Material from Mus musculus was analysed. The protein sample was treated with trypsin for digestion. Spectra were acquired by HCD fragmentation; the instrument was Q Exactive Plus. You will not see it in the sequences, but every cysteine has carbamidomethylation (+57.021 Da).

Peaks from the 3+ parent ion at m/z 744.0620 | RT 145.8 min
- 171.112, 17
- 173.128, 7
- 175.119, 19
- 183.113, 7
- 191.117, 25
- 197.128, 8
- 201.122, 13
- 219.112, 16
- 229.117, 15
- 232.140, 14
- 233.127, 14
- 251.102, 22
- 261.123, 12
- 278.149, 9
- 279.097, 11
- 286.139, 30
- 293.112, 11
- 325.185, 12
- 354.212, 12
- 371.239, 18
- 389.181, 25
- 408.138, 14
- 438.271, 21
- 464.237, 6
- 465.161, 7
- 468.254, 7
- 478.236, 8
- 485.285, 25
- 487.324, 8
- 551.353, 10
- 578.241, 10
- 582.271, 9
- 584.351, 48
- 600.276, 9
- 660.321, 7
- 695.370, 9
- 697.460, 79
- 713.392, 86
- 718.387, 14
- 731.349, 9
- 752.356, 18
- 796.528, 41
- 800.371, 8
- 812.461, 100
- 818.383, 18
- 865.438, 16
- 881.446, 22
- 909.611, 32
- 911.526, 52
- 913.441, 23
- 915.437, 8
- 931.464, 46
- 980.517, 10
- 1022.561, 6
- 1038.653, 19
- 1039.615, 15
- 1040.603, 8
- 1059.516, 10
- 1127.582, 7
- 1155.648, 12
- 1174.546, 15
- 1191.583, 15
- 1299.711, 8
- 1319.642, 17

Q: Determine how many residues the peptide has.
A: It has 19 residues.

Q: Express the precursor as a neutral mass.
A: 2229.164 Da, i.e. (m/z − 1.00728) × 3.

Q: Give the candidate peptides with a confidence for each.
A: AFLDFHSLPYQVVEVNPVR
How sure: very high, 99%

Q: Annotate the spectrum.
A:
  175.119 y(1) +R
  371.239 y(3) +PV
  485.285 y(4) +N
  584.351 y(5) +V
  713.392 y(6) +E
  812.461 y(7) +V
  911.526 y(8) +V
  1299.711 y(11) +PYQ
  219.112 b(2) +AF
  731.349 b(6)
  818.383 b(7) +S
  931.464 b(8) +L
  1191.583 b(10) +PY
  1319.642 b(11) +Q
  660.321 b(11)(2+)
  354.212 y(3)-NH3
  468.254 y(4)-NH3
  1022.561 y(9)-NH3
  800.371 b(7)-H2O
  191.117 a(2)
  173.128 internal SL-CO
  183.113 internal SL-H2O
  197.128 internal PV
  201.122 internal SL
  229.117 internal LD
  233.127 internal PY-CO
  261.123 internal PY
  389.181 internal PYQ
Likely also present: VDDKVNFHFILFNNVDGHLYELDGR, charge 4, m/z 744.87; its peaks: y(2) 232.140, y(6) 752.356, y(7) 865.438, y(9) 1059.516, y(10) 1174.546